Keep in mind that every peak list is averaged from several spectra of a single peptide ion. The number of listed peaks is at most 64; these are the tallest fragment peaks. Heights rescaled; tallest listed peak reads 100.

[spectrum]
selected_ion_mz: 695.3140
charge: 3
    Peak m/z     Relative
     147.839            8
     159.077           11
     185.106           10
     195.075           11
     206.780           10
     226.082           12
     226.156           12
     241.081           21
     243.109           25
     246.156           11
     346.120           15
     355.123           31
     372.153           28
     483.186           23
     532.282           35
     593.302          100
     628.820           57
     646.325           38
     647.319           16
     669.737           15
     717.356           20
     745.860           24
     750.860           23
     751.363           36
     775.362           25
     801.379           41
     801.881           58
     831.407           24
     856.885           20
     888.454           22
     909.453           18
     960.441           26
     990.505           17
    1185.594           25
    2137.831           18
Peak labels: 246.156 [y2], 532.282 [y5], 646.325 [y6], 717.356 [y7], 831.407 [y8], 960.441 [y9], 1185.594 [y11], 593.302 [y11 2+], 628.820 [y12 2+], 750.860 [y14 2+], 801.379 [y15 2+], 241.081 [b2], 355.123 [b3], 483.186 [b4], 856.885 [y16-NH3 2+], 159.077 [internal SA], 226.156 [internal PK], 243.109 [internal NQ], 346.120 [internal TDE], 372.153 [internal ENQ], 647.319 [y6 M+1], 751.363 [y14 2+ M+1], 801.881 [y15 2+ M+1]
Ranking:
- Q(-17.03)ENQTDEAPKENANSAQAR: confident, 99%
Modifications: cyclisation to pyroglutamate on Q1
Bonds covered: 12 of 18
Protein: Probable ATP-binding protein YheS (yheS, P63389)
Taxon: Escherichia coli
Order not shown by the fragments: Q1-E2, D6-E7, P9-K10, S15-Q17, A18-R19

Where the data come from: Origin (species): Escherichia coli. Fragmentation = HCD.